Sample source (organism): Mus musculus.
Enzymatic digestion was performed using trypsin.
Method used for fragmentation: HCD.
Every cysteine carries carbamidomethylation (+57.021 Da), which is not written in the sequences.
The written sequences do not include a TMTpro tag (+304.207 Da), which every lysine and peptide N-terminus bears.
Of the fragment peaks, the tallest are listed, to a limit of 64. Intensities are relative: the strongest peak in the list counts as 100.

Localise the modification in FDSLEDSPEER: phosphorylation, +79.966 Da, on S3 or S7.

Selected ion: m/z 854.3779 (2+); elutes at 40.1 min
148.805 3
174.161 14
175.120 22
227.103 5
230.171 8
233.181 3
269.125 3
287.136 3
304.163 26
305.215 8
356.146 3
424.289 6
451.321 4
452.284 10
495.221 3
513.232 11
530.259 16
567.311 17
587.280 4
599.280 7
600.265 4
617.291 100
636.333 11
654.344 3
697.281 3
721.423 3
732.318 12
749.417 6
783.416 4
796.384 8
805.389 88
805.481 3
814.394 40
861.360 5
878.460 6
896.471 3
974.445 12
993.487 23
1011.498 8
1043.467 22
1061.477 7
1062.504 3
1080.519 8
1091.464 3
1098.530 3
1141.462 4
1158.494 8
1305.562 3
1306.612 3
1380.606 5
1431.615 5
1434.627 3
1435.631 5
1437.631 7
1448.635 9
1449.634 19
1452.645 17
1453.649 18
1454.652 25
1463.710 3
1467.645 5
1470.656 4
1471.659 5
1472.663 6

FDS[+79.9663]LEDSPEER, modified at S3. Ion(s) y5 at 617.291, y6 at 732.318 and y8 at 974.445: match for S3, no match for S7.

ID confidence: 99%
Assigned peaks:
  175.120 y1
  227.103 PE internal
  287.136 y2-NH3
  304.163 y2
  305.215 tag ion
  356.146 PEE internal
  424.289 a1
  452.284 b1
  513.232 y4-NH3
  530.259 y4
  567.311 b2
  599.280 y5-H2O
  600.265 y5-NH3
  617.291 y5
  636.333 b3-H3PO4
  732.318 y6
  749.417 b4-H3PO4
  805.389 precursor-H3PO4^2
  861.360 y7
  878.460 b5-H3PO4
  974.445 y8
  993.487 b6-H3PO4
  1043.467 y9-H3PO4
  1080.519 b7-H3PO4
  1091.464 b6
  1158.494 y10-H3PO4
  1306.612 b9-H3PO4